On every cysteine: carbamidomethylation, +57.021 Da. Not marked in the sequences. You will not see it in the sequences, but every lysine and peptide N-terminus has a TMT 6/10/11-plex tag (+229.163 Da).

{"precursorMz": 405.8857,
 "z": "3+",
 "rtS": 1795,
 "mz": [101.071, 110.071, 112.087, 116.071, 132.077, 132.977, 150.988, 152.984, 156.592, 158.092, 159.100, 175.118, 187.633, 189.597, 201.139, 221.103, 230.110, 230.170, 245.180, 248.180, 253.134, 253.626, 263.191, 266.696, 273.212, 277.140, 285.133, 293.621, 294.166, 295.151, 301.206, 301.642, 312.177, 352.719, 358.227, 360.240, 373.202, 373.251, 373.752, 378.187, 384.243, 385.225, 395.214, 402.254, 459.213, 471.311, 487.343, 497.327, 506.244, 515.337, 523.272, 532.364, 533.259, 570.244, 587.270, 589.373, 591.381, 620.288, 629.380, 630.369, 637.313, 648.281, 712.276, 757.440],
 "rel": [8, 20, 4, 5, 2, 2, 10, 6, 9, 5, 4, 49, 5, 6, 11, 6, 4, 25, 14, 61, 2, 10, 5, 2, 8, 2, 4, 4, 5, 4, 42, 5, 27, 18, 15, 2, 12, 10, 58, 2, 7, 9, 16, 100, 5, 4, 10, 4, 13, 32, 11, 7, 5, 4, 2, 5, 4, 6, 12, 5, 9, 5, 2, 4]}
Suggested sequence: ATLNQM[Oxidation]HR (99%)
Formula: C47[13C]4H87N16[15N]O15S; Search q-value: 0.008; Protein: Small ribosomal subunit protein uS12m (Mrps12, O35680); Position in protein: 31-38; Organism: Mus musculus; Neutral mass: 1214.635 Da; Order taken from the database: none
Peak assignments: {"175.118": "y_1", "312.177": "y_2", "156.592": "y_2^2", "459.213": "y_3", "230.110": "y_3^2", "587.270": "y_4", "301.206": "b_1", "402.254": "b_2", "515.337": "b_3", "629.380": "b_4", "757.440": "b_5", "158.092": "y_1-NH3", "294.166": "y_2-H2O", "295.151": "y_2-NH3", "395.214": "y_3-CH4SO", "523.272": "y_4-CH4SO", "570.244": "y_4-NH3", "637.313": "y_5-CH4SO", "384.243": "b_2-H2O", "497.327": "b_3-H2O", "273.212": "a_1", "487.343": "a_3", "101.071": "imm. Q", "110.071": "imm. H", "112.087": "imm. R-NH3", "230.170": "cleaved tag"}

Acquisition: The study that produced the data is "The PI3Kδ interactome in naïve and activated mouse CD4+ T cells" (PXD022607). Sample organism: Mus musculus. Peptides were produced with trypsin as the protease. Precursors were fragmented using HCD; instrument: Q Exactive Plus.